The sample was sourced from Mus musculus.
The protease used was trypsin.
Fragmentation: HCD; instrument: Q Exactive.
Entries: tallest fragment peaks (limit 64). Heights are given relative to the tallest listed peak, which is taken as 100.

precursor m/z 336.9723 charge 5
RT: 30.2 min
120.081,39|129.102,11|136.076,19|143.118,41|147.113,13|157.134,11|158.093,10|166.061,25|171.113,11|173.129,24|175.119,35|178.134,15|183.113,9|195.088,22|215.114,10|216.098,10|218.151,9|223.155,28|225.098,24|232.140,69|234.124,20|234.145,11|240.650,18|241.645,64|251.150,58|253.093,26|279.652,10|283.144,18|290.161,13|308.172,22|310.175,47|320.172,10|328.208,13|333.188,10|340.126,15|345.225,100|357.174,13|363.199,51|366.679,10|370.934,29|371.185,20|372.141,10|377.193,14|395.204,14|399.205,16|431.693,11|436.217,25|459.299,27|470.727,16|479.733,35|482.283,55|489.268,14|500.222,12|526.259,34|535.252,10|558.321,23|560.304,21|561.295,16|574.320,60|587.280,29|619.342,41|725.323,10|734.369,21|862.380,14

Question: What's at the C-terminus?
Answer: The residue is arginine (R).

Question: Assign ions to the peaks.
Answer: y1 (175.12) | y2 (232.14) | y3 (345.23) | y4 (482.28) | y4 2+ (241.65) | y5 (619.34) | y5 2+ (310.18) | y6 (734.37) | y7 2+ (436.22) | y8 2+ (479.73) | y10 2+ (587.28) | b4 (395.20) | y1-NH3 (158.09) | y2-NH3 (215.11) | y8-H2O 2+ (470.73) | y9-NH3 2+ (535.25) | b2-H2O (183.11) | b3-H2O (320.17) | b4-H2O (377.19) | a2 (173.13) | internal GL-CO (143.12) | internal GL (171.11) | internal HG (195.09) | internal SQ (216.10) | internal LH-CO (223.16) | internal SH (225.10) | internal LH (251.15) | internal HD (253.09) | internal LHG (308.17) | internal SHD (340.13)

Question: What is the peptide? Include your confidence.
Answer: SLHGLSQSHDHHIGR - 99%

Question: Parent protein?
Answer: Ott protein (Ott, Q62012), residues 107 to 121 (other genes whose proteins hold it: 12).

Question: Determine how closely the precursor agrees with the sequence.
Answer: By calculation the m/z is 336.9721, which means an error of +0.6 ppm.